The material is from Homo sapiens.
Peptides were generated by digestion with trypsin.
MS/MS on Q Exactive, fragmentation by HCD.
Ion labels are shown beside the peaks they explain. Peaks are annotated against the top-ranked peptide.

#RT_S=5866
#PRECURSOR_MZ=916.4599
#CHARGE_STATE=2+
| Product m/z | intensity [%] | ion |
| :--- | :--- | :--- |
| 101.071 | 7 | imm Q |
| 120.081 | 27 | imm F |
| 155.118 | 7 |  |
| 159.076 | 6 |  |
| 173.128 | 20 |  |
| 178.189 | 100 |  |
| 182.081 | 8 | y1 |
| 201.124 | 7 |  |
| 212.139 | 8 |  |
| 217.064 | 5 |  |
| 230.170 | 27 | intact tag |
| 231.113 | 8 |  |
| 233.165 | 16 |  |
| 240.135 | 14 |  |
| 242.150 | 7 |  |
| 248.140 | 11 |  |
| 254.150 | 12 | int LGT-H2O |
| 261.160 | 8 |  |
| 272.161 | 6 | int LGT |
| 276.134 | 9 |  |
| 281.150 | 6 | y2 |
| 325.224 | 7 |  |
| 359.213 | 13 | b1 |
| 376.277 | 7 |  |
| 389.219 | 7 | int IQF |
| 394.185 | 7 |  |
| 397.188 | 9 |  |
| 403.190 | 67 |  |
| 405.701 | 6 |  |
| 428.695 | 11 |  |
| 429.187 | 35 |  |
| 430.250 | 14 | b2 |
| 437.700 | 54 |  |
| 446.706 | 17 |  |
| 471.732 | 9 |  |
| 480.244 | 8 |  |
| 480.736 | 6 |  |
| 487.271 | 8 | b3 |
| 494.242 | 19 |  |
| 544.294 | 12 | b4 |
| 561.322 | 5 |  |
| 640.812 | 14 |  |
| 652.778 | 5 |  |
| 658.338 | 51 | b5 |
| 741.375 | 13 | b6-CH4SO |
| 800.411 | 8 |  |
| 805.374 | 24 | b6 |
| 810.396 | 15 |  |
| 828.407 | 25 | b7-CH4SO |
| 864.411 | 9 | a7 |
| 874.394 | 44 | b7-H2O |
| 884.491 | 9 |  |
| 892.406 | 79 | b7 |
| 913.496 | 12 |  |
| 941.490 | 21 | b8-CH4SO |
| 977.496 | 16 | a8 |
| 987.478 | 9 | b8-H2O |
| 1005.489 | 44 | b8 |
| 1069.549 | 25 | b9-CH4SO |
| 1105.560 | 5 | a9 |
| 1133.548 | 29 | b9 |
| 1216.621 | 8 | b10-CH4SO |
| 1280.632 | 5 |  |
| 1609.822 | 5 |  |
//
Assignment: (tmt)-EAGGNM(ox)SIQFLGTVY
Confidence: 99%
Modifications: a TMT 6/10/11-plex tag on the N-terminus and oxidation on M6
Chemical formula: C78[13C]4H127N18[15N]O26S
Theoretical neutral mass: 1830.9025 Da
Explained intensity: 49%
Cleavages seen: 11 of 14
Protein: Propionyl-CoA carboxylase alpha chain, mitochondrial (PCCA, P05165)
Residues: 620-634
Observed mass: 1830.905 Da
Specificity: one end was not made by the enzyme
Order taken from the database: F10-T13